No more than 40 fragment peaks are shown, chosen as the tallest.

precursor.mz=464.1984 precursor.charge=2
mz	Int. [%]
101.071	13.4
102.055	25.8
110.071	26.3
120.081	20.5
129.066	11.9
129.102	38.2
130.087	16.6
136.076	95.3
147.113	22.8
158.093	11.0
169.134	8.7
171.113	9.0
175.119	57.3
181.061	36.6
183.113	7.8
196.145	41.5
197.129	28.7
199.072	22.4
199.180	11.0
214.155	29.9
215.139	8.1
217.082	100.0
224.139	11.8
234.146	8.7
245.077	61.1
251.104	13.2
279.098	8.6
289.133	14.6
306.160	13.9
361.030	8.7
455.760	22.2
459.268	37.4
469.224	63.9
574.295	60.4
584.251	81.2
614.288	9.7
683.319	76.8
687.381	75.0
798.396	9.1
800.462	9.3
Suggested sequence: DEVDYMR, 0.99
Calculated mass: 926.3804 Da
Error: +2.0 ppm
Intensity explained: 51%
Backbone bonds with an ion: 5 of 6
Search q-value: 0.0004
Neutral mass: 926.382 Da
Assignments: a2 217.08; imm. Y 136.08; y4 584.25; y5 683.32; y3 469.22; b2 245.08; y1 175.12; imm. E 102.06; y2-NH3 289.13; y2 306.16; int DY-CO 251.10; y1-NH3 158.09; int DY 279.10
Probable co-eluting peptide: QIIDNAVR, charge 2, m/z 464.76; its peaks: y4 459.27; y5 574.30; y6 687.38; y7 800.46

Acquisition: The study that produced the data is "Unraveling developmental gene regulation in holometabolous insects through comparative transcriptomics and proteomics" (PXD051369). Material from Bombyx mori was analysed. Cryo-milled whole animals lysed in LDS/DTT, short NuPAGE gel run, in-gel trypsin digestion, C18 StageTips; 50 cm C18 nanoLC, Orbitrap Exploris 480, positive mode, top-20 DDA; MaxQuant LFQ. The sample: material: whole animal; time: egg, freshly laid (white); stage: egg. Protein digestion was performed with trypsin. Data were collected with HCD fragmentation on Orbitrap Exploris 480.